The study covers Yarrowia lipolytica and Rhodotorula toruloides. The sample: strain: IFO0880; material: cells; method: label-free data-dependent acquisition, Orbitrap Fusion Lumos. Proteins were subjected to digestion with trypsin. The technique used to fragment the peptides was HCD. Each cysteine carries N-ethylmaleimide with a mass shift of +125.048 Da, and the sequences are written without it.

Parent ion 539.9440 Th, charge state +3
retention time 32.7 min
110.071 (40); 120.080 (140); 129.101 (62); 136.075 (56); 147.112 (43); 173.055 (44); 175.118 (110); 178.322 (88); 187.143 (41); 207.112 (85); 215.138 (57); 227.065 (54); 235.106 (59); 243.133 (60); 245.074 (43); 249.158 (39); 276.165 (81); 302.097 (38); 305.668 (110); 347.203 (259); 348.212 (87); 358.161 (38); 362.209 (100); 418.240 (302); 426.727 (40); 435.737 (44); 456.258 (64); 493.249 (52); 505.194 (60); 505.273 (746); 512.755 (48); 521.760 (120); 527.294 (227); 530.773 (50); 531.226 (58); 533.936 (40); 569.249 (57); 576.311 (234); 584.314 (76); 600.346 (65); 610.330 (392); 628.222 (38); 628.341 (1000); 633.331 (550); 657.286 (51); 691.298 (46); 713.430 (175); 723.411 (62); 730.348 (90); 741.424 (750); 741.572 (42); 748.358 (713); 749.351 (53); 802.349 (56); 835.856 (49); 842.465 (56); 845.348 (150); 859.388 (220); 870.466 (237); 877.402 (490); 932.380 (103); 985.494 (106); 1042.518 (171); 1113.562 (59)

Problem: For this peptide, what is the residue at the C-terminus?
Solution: R (arginine).

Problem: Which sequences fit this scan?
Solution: RLEGATIEDGASAATR 99%

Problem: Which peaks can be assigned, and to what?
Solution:
m/z 173.055: int(DG)
m/z 175.118: y1
m/z 187.143: int(TI-CO)
m/z 215.138: int(TI)
m/z 227.065: int(ED-H2O)
m/z 243.133: int(LE)
m/z 245.074: int(ED)
m/z 276.165: y2
m/z 302.097: int(EDG)
m/z 305.668: b6-H2O++
m/z 347.203: y3
m/z 358.161: int(IED)
m/z 362.209: b7-H2O++
m/z 418.240: y4
m/z 426.727: b8-H2O++
m/z 435.737: b8++
m/z 456.258: b4
m/z 493.249: b9++
m/z 505.273: y5
m/z 512.755: b10-H2O++
m/z 521.760: b10++
m/z 527.294: b5
m/z 533.936: precursor-H2O+++
m/z 576.311: y6
m/z 600.346: a6
m/z 610.330: b6-H2O
m/z 628.341: b6
m/z 633.331: y7
m/z 713.430: a7
m/z 723.411: b7-H2O
m/z 730.348: y8-H2O
m/z 741.424: b7
m/z 748.358: y8
m/z 859.388: y9-H2O
m/z 870.466: b8
m/z 877.402: y9
m/z 985.494: b9
m/z 1042.518: b10
m/z 1113.562: b11